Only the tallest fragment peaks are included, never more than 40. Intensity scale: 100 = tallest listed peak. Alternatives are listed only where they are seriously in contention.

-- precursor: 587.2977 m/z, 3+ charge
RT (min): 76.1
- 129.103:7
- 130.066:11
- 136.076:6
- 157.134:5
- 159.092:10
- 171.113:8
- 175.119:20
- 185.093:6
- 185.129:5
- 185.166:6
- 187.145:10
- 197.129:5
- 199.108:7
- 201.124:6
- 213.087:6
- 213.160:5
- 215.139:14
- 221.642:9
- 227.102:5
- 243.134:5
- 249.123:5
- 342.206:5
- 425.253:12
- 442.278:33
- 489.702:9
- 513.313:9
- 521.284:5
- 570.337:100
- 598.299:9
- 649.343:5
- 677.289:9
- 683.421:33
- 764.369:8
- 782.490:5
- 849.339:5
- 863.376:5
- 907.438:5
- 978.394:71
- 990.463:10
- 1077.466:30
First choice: FEREDWDVIGAPGLR, 0.99
Calculated mass: 1758.8689 Da
Precursor error: +1.3 ppm
Bonds covered: 8 of 14
Source protein: Nitrilase/cyanide hydratase and apolipoprotein N-acyltransferase (Pden_2130, A1B3X8)
Protein positions: 124-138
Protein's organism: Paracoccus denitrificans
Measured neutral mass: 1758.871 Da
Peaks accounted for:
| m/z | ion |
|---|---|
| 159.092 | imm W |
| 171.113 | int. IG |
| 175.119 | y1 |
| 185.166 | int. VI-28 |
| 213.160 | int. VI |
| 221.642 | y4^2 |
| 249.123 | a2 |
| 425.253 | y4-17 |
| 442.278 | y4 |
| 489.702 | b7^2 |
| 513.313 | y5 |
| 570.337 | y6 |
| 677.289 | b5 |
| 683.421 | y7 |
| 782.490 | y8 |
| 863.376 | b6 |
| 978.394 | b7 |
| 1077.466 | b8 |

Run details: The sample originates from Paracoccus denitrificans PD1222. The sample: strain: PD1222; material: cells; time: mid-exponential phase; extract: SDS lysate, tryptic peptides (SP3). The proteins underwent trypsin digestion. Analysis was carried out on Q Exactive.